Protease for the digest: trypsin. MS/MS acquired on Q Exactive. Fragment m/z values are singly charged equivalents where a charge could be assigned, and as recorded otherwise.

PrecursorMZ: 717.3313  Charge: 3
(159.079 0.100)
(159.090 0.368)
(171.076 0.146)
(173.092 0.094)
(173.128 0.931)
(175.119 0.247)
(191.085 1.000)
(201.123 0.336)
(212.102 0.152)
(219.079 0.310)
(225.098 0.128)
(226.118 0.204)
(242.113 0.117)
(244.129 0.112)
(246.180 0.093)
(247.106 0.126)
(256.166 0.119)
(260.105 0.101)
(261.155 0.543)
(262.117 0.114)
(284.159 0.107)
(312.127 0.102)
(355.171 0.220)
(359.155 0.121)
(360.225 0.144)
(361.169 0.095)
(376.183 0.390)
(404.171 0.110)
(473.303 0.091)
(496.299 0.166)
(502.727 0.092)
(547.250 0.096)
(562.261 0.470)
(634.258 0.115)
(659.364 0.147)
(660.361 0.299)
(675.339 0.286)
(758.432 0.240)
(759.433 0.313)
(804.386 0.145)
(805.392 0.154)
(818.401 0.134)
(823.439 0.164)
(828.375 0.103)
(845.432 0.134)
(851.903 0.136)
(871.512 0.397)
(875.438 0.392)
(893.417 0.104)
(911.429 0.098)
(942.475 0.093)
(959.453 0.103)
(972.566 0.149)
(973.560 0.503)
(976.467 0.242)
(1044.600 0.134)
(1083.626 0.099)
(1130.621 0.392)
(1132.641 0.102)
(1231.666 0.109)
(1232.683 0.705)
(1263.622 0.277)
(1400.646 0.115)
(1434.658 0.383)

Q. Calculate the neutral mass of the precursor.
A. Applying (m/z − 1.00728) × 3 yields 2148.972 Da.

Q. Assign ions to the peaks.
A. 261.155 -> y2, 376.183 -> y3, 562.261 -> y4, 675.339 -> y5, 804.386 -> y6, 976.467 -> y8, 1263.622 -> y11, 851.903 -> y15^2+, 219.079 -> b2, 244.129 -> y2-NH3, 359.155 -> y3-NH3, 959.453 -> y8-NH3, 893.417 -> y16-H2O^2+, 191.085 -> a2, 312.127 -> internal SHS, 159.090 -> imm(W)

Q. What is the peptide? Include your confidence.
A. SMQTSQSHSSLTAELWDNK
Match confidence: 99%

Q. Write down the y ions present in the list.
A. y2, y3, y4, y5, y6, y8, y11 and y15.

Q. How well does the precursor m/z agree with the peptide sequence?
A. Taking 717.3321 as the calculated m/z, the error equals -1.2 ppm.

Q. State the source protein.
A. Proline-rich coiled-coil 2C (Prrc2c, A0ABK0LXS5), residues 1941 to 1959.

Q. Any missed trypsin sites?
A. None present.